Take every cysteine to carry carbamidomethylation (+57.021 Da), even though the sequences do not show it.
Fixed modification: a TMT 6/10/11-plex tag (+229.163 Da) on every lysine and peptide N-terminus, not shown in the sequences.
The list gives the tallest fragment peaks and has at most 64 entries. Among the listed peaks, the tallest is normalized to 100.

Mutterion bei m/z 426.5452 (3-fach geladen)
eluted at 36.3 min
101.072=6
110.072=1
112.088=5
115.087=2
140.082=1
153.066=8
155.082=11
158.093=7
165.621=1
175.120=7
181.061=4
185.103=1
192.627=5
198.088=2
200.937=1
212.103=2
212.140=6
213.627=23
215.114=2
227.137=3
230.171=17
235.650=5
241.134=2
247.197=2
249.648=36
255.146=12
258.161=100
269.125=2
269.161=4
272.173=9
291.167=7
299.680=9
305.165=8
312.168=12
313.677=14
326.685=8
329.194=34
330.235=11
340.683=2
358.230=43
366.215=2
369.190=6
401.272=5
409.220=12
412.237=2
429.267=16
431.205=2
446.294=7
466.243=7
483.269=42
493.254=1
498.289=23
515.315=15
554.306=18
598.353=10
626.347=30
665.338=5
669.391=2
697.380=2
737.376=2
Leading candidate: QAS(ph)QAGPGPR
Posterior probability: 0.99
Modified residues: phosphorylation on S3
Precursor error: +0.8 ppm
Share of listed intensity explained: 56%
Cleavages seen: 8 of 9
Protein: Synapsin-1 (Syn1, O88935)
Position in protein: 603-612
Organism: Mus musculus
Residues whose order the peaks leave open: S3-Q4
Matched peaks:
358.230: b1
483.269: y5
329.194: y3
626.347: b4-H3PO4
213.627: y4²⁺
498.289: b3-H3PO4
554.306: y6
230.171: whole tag
429.267: b2
255.146: y2-NH3
312.168: y3-NH3
409.220: y4-NH3
155.082: int(GP)
330.235: a1
272.173: y2
158.093: y1-NH3
175.120: y1
466.243: y5-NH3
101.072: imm Q
665.338: y7-NH3
401.272: a2
112.088: imm R-NH3
697.380: b5-H3PO4
212.103: int(GPG)
412.237: b2-NH3

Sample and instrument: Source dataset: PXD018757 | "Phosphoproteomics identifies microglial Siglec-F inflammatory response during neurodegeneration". The sample was taken from Mus musculus. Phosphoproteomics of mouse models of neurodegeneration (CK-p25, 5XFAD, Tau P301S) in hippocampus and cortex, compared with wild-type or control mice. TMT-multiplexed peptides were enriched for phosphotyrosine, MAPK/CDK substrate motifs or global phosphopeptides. Conditions of this sample: method: TMT labelled, phosphopeptide enrichment, LC-MS/MS. Protein cleavage by trypsin. MS/MS fragmentation: HCD.